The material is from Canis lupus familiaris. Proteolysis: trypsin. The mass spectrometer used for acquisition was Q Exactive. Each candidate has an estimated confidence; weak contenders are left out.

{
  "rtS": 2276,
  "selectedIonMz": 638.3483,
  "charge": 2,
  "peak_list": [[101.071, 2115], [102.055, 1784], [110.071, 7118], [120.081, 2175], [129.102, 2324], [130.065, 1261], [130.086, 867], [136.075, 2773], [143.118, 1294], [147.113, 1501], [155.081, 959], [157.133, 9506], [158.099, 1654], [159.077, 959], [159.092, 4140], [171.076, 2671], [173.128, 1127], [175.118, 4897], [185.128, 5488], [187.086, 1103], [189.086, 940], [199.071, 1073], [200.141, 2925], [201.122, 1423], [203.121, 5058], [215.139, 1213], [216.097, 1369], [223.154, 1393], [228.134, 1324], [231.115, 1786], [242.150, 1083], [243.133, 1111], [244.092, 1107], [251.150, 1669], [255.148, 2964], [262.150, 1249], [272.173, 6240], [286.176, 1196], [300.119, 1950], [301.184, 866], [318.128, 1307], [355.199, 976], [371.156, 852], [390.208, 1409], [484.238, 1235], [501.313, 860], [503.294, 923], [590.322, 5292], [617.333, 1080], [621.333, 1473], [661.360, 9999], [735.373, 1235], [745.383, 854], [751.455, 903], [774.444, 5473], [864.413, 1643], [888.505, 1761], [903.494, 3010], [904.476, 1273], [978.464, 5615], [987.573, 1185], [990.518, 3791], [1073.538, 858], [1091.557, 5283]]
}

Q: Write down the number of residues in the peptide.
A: Number of residues: 12.

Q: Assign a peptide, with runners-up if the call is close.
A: {"ALTSEIASLQSR": 0.99}

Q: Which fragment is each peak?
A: 101.071 [Q immonium] | 102.055 [E immonium] | 157.133 [a2+] | 175.118 [y1+] | 185.128 [b2+] | 262.150 [y2+] | 286.176 [b3+] | 300.119 [int(TSE-H2O)] | 318.128 [int(TSE)] | 355.199 [b4-H2O+] | 390.208 [y3+] | 484.238 [b5-H2O+] | 503.294 [y4+] | 590.322 [y5+] | 661.360 [y6+] | 774.444 [y7+] | 903.494 [y8+] | 990.518 [y9+] | 1091.557 [y10+]
Further peaks fit a co-eluting peptide: WLNENSYVPR (2+), giving 272.173 [y2+] | 621.333 [y5+] | 735.373 [y6+] | 864.413 [y7+] | 978.464 [y8+]